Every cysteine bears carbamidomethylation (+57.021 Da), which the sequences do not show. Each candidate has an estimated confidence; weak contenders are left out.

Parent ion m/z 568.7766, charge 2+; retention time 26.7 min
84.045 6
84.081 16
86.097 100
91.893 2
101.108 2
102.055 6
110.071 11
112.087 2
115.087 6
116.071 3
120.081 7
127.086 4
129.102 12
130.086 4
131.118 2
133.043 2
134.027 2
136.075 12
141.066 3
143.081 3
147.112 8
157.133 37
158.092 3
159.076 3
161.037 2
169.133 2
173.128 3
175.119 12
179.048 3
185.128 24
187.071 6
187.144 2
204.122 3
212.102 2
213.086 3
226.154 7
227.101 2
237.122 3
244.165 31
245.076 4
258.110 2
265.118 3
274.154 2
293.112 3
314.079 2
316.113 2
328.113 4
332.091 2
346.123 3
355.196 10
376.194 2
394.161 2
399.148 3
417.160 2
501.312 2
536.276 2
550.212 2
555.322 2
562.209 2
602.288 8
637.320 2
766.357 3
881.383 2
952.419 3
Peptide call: LAADETYEPK
Probability: 0.99
Modified residues: none; Molecular formula: C50H77N11O19; Matched intensity: 77%; Protein match: Albumin (ALB, A0A6I9IHM8); Location: 514-523; Species: Vicugna pacos; Observed mass: 1135.539 Da; Cleavage: one end was not made by the enzyme; Order taken from the database: L1-A2, Y7-E8
Peaks accounted for: immonium L/I at 86.10 | a2 at 157.13 | y2 at 244.17 | b2 at 185.13 | immonium K-NH3 at 84.08 | immonium Y at 136.08 | y1-H2O at 129.10 | y3-H2O at 355.20 | y1 at 147.11 | y2-H2O at 226.15 | immonium E-H2O at 84.05 | internal AA-CO at 115.09 | immonium E at 102.06 | internal AD at 187.07 | internal DE at 245.08 | y1-NH3 at 130.09 | internal DET-H2O at 328.11 | internal DET at 346.12 | internal AA at 143.08 | internal AD-CO at 159.08 | internal TY at 265.12 | internal TY-CO at 237.12 | internal YE at 293.11 | y8 at 952.42 | y6 at 766.36 | internal ADET at 417.16 | y7 at 881.38 | internal ETY at 394.16 | y5 at 637.32 | internal EP at 227.10 | y4 at 536.28 | internal AAD at 258.11 | immonium K at 101.11 | internal ADE at 316.11

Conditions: The sample originates from Vicugna pacos. The study asks how follicular fluid and oviductal fluid from the peri-ovulatory female tract shape alpaca sperm capacitation. Pooled sperm were incubated in Fert-TALP alone or with 20% follicular or oviductal fluid, and sperm function and proteomes were compared. The fluids themselves were also profiled. The runs here are duplicate injections of pooled follicular fluid. Recorded for this sample: material: follicular fluid; time: preovulatory (7-9 mm follicles). The protein sample was treated with trypsin for digestion. Spectra were acquired by HCD fragmentation; the instrument was Q Exactive.